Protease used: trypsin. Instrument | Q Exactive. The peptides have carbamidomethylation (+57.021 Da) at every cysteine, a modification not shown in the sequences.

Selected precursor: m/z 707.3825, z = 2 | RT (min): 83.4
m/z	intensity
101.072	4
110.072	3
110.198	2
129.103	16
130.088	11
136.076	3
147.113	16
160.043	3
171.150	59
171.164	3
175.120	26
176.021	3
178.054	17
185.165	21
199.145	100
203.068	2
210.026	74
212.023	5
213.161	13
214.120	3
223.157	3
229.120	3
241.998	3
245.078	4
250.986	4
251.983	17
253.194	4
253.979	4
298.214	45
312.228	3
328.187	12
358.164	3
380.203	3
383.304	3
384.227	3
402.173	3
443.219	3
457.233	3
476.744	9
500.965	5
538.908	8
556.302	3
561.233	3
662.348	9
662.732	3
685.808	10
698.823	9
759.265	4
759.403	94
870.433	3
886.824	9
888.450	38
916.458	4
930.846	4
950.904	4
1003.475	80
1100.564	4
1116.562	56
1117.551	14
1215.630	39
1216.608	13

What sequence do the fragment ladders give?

With m/z 707.3825 and charge 2+, the precursor has a neutral mass of 1412.750 Da.

y-ion series, C-terminus onward, starting at 19.018 (water plus a proton):
y1 175.120: +156.102 = R
y(n) 662.348: +487.228 = residues not identified by this step
y(n) 759.403: +97.055 = P
y(n) 888.450: +129.047 = E
y(n) 1003.475: +115.025 = D
y(n) 1116.562: +113.087 = L/I
y(n) 1215.630: +99.068 = V
Mass difference, last y ion to MH+: 198.13 = possibly V + V

Reading the b ions from the N-terminus, with a proton (1.007) as the start:
b2 199.145: +198.138 = possibly V + V
b3 298.214: +99.069 = V

What the steps support is {198.138}VLDEP{487.228}R; they leave the rest open. L = Leu or Ile.

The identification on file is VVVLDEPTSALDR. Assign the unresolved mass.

The gap of 198.138 is VV, calculated 198.137.
The gap of 487.228 is TSALD, calculated 487.228.
Its calculated mass is 1412.751 Da, and the precursor gives 1412.750.

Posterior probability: 99%
Marked peaks: 175.120 = y1, 662.348 = y6, 759.403 = y7, 380.203 = y7++, 888.450 = y8, 1003.475 = y9, 1116.562 = y10, 1215.630 = y11, 199.145 = b2, 298.214 = b3, 870.433 = y8-H2O, 171.150 = a2, 185.165 = internal-VL-CO, 213.161 = internal-VL, 229.120 = internal-LD, 245.078 = internal-DE, 312.228 = internal-VVL, 328.187 = internal-VLD, 358.164 = internal-LDE, 457.233 = internal-VLDE